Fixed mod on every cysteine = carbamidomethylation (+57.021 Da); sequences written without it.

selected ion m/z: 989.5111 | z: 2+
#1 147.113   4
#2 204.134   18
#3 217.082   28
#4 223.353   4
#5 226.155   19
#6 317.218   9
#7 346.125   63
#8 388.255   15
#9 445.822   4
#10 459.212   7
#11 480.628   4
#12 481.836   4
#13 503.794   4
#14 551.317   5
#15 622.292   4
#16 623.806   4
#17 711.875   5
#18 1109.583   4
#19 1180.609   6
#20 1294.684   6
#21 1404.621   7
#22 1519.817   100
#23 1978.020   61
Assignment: SEEIPKNASTADIAYALGK - confident
Modifications: none
Molecular formula: C86H140N22O31
Calculated mass: 1977.0055 Da
Mass error: +1.1 ppm
Bond coverage: 10 of 18
Neutral mass: 1977.008 Da
Fragment ions: y15 at 1519.82; b3 at 346.13; p at 1978.02; b2 at 217.08; int. PK at 226.16; y2 at 204.13; y4 at 388.26; y3 at 317.22; b4 at 459.21; y5 at 551.32; b12^2 at 622.29; y1 at 147.11; y11 at 1109.58

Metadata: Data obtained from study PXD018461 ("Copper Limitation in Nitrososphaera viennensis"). The sample derives from Nitrososphaera viennensis EN76. Sample details: strain: EN76; material: cells; treatment: copper limitation (TETA chelator); time: 13 days; extract: TRIzol protein extract. Proteins were subjected to digestion with trypsin. Measured on Q Exactive Plus. The software merged each recognised isotope cluster into one peak at charge 1.